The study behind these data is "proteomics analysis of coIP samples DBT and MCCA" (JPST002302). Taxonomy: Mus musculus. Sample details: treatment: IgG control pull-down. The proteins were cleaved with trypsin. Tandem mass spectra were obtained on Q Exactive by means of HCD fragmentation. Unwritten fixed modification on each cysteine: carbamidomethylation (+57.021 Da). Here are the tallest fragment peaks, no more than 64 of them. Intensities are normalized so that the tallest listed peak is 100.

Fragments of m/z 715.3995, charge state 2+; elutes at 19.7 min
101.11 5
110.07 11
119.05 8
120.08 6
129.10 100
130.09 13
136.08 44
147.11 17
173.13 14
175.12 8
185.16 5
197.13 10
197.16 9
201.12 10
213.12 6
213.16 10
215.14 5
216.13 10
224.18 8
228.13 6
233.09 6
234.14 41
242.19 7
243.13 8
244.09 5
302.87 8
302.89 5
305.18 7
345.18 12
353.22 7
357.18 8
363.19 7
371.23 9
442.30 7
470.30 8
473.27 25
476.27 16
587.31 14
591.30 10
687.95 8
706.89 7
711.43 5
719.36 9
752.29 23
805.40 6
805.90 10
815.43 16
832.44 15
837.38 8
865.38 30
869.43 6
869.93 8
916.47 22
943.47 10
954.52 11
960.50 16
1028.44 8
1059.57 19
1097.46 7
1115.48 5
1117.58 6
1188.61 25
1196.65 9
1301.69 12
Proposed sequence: KLEVQLQDLQ[Deamidated]SK
Chance of being right: 0.99
Modified residues: deamidation on Q10; Formula: C62H108N16O22; Calculated monoisotopic mass: 1428.7824 Da; Precursor mass error: +1.4 ppm; Matched intensity: 52%; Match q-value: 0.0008; Protein: Myosin-11 (Myh11, O08638); Location: 1256-1267; Neutral mass: 1428.784 Da; Residues whose order the peaks leave open: none
Labelled peaks: a1 101.11; y1-H2O 129.10; y1-NH3 130.09; y1 147.11; y2-H2O 216.13; b2-H2O 224.18; y2 234.14; b2 242.19; y3-H2O 345.18; b3-H2O 353.22; int. EVQ 357.18; y3 363.19; b3 371.23; a4 442.30; b4 470.30; y4 476.27; y5 591.30; precursor-NH3++ 706.89; b6 711.43; y6 719.36; y7 832.44; y8-NH3 943.47; b8 954.52; y8 960.50; y9 1059.57; y10 1188.61; b10 1196.65; y11 1301.69